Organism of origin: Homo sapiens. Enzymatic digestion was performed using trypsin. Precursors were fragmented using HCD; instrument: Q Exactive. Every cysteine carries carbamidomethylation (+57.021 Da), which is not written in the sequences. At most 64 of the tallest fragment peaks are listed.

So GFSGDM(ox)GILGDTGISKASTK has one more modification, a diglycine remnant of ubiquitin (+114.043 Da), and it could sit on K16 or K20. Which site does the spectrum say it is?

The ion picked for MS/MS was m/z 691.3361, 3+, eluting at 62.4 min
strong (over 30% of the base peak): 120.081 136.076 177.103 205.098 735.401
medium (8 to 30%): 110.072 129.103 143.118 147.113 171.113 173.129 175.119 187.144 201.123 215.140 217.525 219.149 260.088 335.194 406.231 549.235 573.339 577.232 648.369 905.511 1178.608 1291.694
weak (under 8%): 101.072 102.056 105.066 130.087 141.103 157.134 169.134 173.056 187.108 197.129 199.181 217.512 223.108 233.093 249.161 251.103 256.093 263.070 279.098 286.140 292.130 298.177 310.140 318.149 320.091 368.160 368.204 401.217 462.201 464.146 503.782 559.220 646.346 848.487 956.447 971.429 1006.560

The modification must be on K16, not on K20, to fit y1 at 147.113, y3 at 335.194 and y4 at 406.231. Modified at K16: GFSGDM(ox)GILGDTGISK(gg)ASTK.

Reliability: 99%
Ion assignments: a2 = 177.103, F immonium = 120.081, y6 = 735.401, b2 = 205.098, y1-H2O = 129.103, y1 = 147.113, y11 = 1178.608, y4 = 406.231, int. GI-CO = 143.118, y8 = 905.511, y12 = 1291.694, y3 = 335.194, y5 = 648.369, int. IS = 201.123, int. GI = 171.113, int. SGD = 260.088, int. IS-CO = 173.129, y9 = 1006.560, int. GDM(ox) = 320.091, int. LGD = 286.140, y7 = 848.487, y1-NH3 = 130.087, int. M(ox)GI = 318.149, b3 = 292.130, int. GD = 173.056, y9++ = 503.782, int. SK(gg)A = 401.217, y12++ = 646.346, y6++ = 368.204, int. DM(ox) = 263.070